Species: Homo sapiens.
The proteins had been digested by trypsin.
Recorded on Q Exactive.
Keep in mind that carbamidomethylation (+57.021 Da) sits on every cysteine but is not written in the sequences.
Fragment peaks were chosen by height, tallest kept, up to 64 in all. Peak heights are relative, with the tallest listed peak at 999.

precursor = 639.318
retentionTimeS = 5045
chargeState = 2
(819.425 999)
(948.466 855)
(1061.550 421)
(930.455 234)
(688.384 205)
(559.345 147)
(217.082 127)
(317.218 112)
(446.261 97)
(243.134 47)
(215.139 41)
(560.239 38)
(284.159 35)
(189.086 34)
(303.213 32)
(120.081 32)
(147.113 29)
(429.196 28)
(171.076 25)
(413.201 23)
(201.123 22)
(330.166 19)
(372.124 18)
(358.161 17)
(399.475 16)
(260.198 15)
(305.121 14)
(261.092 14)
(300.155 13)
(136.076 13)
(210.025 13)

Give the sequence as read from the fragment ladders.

The 2+ precursor at m/z 639.318 corresponds to a neutral mass of 1276.621 Da.

y ladder (C-terminus first), start = water + proton (19.018):
y1 147.113: +128.095 = K
y2 260.198: +113.085 = L/I
y3 317.218: +57.020 = G
y4 446.261: +129.043 = E
y5 559.345: +113.084 = L/I
y6 688.384: +129.039 = a mass that would fit E
y7 819.425: +131.041 = M
y8 948.466: +129.041 = E
y9 1061.550: +113.084 = L/I
From the last y ion to the intact peptide (MH+): 216.08 = a mass that would fit D + T, or E + S

The b ions, taken from the N-terminus, build up from a proton (1.007):
b2 217.082: +216.075 = a mass that would fit D + T, or E + S
b3 330.166: +113.084 = L/I

From these steps alone: <gap 216.075>LEM<gap 129.039>LEGLK. I and L are not distinguished.

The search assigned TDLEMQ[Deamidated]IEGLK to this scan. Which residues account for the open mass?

216.075 = TD (calculated 216.075)
129.039 = Q[Deamidated] (calculated 129.043)
Its calculated mass is 1276.622 Da, and the precursor gives 1276.621.

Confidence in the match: 99%
Assignments:
- y1 +K, 147.113
- y2 +L, 260.198
- y3 +G, 317.218
- y4 +E, 446.261
- y5 +I, 559.345
- y6 +Q[Deamidated], 688.384
- y7 +M, 819.425
- y8 +E, 948.466
- y9 +L, 1061.550
- b2 +TD, 217.082
- b3 +L, 330.166
- y8-H2O, 930.455
- a2, 189.086
- internal-LE-CO, 215.139
- internal-LE, 243.134
- internal-EM, 261.092
- internal-IEG, 300.155
- internal-DLE, 358.161
- internal-Q[Deamidated]IEG, 429.196